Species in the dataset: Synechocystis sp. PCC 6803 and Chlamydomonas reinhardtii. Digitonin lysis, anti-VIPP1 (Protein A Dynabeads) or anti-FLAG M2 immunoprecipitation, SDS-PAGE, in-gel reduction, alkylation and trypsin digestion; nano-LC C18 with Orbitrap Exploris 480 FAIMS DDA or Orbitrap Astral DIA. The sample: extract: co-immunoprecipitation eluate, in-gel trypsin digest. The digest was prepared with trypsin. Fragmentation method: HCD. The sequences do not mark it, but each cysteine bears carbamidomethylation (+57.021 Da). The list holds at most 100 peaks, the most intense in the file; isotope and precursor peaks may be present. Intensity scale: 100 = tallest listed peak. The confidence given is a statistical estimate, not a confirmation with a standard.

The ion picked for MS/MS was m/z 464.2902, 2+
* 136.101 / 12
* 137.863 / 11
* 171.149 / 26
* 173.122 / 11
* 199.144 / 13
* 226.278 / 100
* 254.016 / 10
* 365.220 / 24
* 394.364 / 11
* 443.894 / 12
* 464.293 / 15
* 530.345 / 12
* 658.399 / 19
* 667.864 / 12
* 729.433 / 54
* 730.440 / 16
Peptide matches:
1. VVAQNIKR, highly likely, 90%
Modified residues: none | Monoisotopic mass: 926.5661 Da | Backbone bonds with an ion: 3 of 7 | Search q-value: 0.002 | Protein match: Uncharacterized protein (CHLRE_12g493950v5, A8JDP6) | Residues the ladder does not order: N5-R8
Peak assignments:
- 530.345: y4
- 658.399: y5 +Q
- 729.433: y6 +A
- 365.220: y6^2
- 199.144: b2 +VV
- 171.149: a2
- 464.293: precursor^2
- 730.440: y6+i